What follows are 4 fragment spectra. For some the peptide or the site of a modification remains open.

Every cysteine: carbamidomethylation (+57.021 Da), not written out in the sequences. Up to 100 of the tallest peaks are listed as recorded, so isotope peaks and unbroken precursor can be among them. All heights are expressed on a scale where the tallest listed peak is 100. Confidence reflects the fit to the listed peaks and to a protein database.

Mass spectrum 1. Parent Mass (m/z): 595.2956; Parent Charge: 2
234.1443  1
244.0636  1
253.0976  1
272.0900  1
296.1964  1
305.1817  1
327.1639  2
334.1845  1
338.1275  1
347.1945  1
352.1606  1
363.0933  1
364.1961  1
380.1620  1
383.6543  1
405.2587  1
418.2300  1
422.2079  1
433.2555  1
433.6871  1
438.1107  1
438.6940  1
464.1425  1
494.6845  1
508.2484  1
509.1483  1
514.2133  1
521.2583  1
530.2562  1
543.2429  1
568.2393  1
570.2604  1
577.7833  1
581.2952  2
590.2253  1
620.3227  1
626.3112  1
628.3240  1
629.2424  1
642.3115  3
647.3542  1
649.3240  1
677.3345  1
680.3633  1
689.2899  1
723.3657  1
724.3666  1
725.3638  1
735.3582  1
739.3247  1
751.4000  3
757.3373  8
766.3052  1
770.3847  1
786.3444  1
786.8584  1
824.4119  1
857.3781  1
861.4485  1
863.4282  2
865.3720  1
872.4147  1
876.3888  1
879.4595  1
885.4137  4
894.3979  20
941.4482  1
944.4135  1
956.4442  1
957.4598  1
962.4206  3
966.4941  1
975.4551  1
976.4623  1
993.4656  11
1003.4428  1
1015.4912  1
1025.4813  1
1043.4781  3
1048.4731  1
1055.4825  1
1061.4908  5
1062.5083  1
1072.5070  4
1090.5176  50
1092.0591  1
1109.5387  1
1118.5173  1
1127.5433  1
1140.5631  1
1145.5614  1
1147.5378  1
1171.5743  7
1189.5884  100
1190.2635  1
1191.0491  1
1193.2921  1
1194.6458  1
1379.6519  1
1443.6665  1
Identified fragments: -
Best match: no peptide assigned

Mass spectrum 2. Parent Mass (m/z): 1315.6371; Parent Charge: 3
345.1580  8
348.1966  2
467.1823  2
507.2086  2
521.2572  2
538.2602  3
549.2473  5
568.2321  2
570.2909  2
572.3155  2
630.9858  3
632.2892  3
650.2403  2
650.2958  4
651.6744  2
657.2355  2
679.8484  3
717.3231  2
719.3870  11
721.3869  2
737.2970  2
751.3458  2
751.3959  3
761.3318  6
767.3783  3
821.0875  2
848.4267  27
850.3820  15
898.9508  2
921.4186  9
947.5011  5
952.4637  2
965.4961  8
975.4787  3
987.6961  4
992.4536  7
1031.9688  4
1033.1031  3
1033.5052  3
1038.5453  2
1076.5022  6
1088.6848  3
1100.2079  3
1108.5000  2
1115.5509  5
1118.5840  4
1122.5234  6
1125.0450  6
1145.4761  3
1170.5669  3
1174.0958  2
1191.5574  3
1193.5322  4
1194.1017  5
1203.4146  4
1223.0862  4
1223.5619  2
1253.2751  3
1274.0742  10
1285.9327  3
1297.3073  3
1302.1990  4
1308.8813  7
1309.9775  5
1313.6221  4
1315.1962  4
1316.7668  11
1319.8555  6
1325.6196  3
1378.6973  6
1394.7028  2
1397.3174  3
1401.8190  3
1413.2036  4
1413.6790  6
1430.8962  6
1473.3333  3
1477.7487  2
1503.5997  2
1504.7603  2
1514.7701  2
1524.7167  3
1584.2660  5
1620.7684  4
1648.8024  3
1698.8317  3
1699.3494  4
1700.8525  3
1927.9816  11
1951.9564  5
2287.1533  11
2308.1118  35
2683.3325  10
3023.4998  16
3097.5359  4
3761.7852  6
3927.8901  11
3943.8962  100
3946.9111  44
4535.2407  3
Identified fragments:
b3 345.1580
internal AYL 348.1966
a5 521.2572
b5 549.2473
b6-H2O 632.2892
b6 650.2958
y6 719.3870
y14^2 751.3959
b7-H2O 761.3318
y7 848.4267
b8 850.3820
b9 921.4186
y8 947.5011
b10 992.4536
y20^2 1076.5022
b12 1191.5574
precursor-NH3^3 1309.9775
y27^2 1413.2036
b16-NH3 1620.7684
y33^2 1698.8317
y18 1927.9816
y22 2308.1118
y25 2683.3325
Best match: ALCGFTEAAAQAAYLVGVSDPNSQAGQQGLVEPTQFAR with a sodium ion in place of a proton (+21.982 Da); the site is not settled 40%

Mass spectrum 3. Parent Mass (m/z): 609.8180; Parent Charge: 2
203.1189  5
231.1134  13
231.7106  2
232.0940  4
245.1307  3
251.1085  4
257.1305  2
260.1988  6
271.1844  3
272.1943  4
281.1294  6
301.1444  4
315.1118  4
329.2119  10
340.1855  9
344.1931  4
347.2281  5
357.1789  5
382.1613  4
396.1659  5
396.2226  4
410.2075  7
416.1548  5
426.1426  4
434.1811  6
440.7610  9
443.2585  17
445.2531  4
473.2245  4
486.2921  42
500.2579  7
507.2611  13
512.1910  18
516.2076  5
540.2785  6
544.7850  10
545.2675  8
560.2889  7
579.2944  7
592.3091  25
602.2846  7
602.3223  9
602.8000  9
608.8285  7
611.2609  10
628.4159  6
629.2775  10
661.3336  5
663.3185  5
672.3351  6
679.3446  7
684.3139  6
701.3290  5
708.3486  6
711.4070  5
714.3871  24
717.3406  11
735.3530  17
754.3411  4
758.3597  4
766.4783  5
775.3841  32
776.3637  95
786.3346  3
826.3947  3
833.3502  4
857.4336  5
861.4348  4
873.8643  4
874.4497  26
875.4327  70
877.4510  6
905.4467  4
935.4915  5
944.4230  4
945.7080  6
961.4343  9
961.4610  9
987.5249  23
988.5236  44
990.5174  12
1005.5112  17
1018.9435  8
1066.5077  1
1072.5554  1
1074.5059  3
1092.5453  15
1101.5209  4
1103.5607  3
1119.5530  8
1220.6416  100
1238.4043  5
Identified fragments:
a2 203.1189
b2 231.1134
y3-H2O 329.2119
y3 347.2281
y4-H2O 443.2585
b5 540.2785
y10^2 560.2889
y5 592.3091
y6-H2O 661.3336
y6 679.3446
b7 758.3597
y7 776.3637
y8-H2O 857.4336
y8 875.4327
y9 988.5236
y10 1119.5530
Best match: VMLVN(-17.03)SMNTVK 40%

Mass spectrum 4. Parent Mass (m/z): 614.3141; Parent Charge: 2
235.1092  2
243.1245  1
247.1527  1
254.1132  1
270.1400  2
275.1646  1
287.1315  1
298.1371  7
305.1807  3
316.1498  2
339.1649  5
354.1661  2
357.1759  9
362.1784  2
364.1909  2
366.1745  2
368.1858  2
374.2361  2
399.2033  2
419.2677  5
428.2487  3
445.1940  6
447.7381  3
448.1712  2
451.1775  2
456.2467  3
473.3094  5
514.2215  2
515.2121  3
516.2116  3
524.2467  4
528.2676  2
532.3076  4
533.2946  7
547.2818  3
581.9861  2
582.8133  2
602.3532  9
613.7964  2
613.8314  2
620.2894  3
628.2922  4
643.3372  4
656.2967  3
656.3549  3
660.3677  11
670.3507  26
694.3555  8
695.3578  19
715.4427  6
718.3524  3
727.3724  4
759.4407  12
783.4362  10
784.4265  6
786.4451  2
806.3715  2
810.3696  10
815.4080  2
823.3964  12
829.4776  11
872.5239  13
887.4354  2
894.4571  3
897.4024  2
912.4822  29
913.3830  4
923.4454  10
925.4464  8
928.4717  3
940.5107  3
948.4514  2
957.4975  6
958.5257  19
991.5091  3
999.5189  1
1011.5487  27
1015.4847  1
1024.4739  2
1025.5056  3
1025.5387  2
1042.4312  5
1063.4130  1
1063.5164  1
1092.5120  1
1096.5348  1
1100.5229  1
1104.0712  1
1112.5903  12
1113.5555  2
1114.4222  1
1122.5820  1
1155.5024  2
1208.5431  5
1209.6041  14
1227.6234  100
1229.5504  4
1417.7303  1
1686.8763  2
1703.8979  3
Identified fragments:
b3-H2O 298.1371
y3 305.1807
b3 316.1498
b6-H2O^2 339.1649
internal IHD 366.1745
b4 445.1940
y8-H2O^2 447.7381
y5 533.2946
y6 670.3507
y7 783.4362
b7 810.3696
y8-H2O 894.4571
y8 912.4822
b8 923.4454
y9 1011.5487
b10-H2O 1063.5164
y10 1112.5903
precursor 1227.6234
Best match: DTVQ(+0.98)IHDITGK 99%
PTMs: deamidation on Q4 | Calculated mass: 1226.6143 Da | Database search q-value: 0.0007

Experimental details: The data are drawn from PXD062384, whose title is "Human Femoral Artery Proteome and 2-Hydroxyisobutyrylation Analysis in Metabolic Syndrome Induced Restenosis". The sample derives from Homo sapiens. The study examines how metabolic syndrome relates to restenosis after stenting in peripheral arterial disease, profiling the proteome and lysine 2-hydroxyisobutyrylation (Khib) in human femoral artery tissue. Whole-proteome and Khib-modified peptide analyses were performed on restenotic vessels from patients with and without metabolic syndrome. The proteins had been digested by trypsin. Instrument used: timsTOF Pro. The peak lists were processed by MaxQuant, which moves fragments of known charge to their 1+ m/z.